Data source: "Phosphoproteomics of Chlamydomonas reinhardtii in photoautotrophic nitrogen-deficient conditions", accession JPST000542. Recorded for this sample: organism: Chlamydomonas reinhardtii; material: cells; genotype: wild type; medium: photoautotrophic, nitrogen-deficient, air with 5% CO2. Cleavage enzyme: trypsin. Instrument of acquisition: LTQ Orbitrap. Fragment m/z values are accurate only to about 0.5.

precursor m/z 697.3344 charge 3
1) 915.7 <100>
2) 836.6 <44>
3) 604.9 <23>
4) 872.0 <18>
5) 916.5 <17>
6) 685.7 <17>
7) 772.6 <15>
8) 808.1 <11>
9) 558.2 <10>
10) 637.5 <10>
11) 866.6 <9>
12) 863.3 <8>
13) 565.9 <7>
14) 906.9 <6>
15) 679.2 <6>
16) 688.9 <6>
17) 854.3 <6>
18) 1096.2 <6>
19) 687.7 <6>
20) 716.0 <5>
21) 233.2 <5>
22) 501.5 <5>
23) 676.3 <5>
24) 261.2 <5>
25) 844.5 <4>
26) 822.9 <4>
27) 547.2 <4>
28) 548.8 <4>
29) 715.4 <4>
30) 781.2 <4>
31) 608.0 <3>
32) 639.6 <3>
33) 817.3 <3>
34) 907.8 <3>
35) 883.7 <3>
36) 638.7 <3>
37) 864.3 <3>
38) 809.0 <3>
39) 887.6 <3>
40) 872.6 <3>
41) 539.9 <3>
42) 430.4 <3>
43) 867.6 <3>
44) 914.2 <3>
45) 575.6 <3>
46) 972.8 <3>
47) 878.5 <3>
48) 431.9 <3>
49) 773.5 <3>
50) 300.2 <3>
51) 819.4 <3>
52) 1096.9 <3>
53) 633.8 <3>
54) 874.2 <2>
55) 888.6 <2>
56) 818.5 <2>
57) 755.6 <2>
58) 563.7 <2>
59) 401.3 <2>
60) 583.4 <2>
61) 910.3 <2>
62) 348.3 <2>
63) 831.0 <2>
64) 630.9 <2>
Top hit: FLSAGANRPM[+15.9949]S[+79.9663]PTYAIAAR (good)
PTMs: oxidation on M10 and phosphorylation on S11
Molecular formula: C88H141N26O29PS
Precursor error: -0.1 ppm
Backbone bonds with an ion: 9 of 18
Order not shown by the fragments: F1-L2, P9-A15, A17-R19
Fragment annotation: 430.4 = y4, 637.5 = y11++, 715.4 = y12++, 772.6 = y13++, 808.1 = y14++, 836.6 = y15++, 558.2 = y15+++, 872.0 = y16++, 915.7 = y17++, 261.2 = b2, 348.3 = b3, 547.2 = b6, 831.0 = b15++, 887.6 = b16++, 844.5 = y8-H2O, 539.9 = y10-H3PO4++, 866.6 = y17-H3PO4++, 604.9 = y17-H2O+++, 401.3 = b4-H2O, 565.9 = b11-H3PO4++, 874.2 = b17-H3PO4++, 233.2 = a2, 863.3 = y16-H2O++ or y16-NH3++